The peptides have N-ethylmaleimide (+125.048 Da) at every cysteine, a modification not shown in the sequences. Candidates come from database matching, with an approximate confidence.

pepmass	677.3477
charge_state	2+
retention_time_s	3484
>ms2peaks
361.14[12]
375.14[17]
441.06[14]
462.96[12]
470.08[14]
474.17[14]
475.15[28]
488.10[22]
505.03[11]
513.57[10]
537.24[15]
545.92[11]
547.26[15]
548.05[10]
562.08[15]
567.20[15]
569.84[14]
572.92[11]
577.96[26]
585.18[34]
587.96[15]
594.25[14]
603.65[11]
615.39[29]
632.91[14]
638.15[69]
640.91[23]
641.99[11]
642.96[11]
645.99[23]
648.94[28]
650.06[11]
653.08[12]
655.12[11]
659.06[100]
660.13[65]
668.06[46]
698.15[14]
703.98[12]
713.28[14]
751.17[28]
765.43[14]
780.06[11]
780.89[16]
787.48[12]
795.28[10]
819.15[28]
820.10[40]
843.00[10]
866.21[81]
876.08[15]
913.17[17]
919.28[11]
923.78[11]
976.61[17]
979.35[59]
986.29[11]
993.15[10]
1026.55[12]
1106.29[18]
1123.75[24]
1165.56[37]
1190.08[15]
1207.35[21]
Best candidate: TSGELDIYNITK
Certainty: firm
Molecular formula: C59H96N14O22
Monoisotopic mass: 1352.6824 Da
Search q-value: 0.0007
Precursor neutral mass: 1352.681 Da
What each peak is:
mz,ion
361.14,y_3
475.15,y_4
638.15,y_5
751.17,y_6
866.21,y_7
979.35,y_8
1165.56,y_10
375.14,b_4
488.10,b_5
993.15,b_9
1106.29,b_10
1207.35,b_11
470.08,b_5-H2O
585.18,b_6-H2O
698.15,b_7-H2O
668.06,prec-H2O²⁺

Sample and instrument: The proteins underwent trypsin digestion. Acquired on Orbitrap Fusion Lumos with CID. Fragment tolerance: 0.5 m/z.